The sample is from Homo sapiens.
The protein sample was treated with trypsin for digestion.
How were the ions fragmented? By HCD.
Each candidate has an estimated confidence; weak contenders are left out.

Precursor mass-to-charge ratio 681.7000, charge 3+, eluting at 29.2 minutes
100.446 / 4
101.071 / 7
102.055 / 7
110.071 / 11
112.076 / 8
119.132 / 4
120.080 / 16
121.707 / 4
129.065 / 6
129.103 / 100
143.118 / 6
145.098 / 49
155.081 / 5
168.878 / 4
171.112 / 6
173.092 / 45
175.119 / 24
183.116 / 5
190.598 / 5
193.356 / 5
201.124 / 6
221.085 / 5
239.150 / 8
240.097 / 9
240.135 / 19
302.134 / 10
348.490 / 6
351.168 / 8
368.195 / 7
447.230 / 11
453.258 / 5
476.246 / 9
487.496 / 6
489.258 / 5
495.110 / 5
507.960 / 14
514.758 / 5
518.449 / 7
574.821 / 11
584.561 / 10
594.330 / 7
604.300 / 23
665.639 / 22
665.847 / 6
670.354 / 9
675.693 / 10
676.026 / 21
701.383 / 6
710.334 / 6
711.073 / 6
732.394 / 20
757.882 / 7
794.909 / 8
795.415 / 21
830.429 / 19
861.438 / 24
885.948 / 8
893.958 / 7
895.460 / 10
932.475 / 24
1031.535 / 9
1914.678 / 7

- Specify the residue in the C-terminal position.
  R = arginine.

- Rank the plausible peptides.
  QKEQQLKEVAEKQEATR
Reliability: 0.99

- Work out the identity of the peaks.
  101.071 a1 | 102.055 immonium E | 120.080 b2-H2O++ | 175.119 y1 | 239.150 b2-H2O | 240.135 b2-NH3 | 302.134 EAT internal | 368.195 b3-H2O | 476.246 y4 | 604.300 y5 | 675.693 precursor-H2O+++ | 676.026 precursor-NH3+++ | 701.383 y12++ | 732.394 y6 | 861.438 y7 | 893.958 y15++ | 932.475 y8 | 1031.535 y9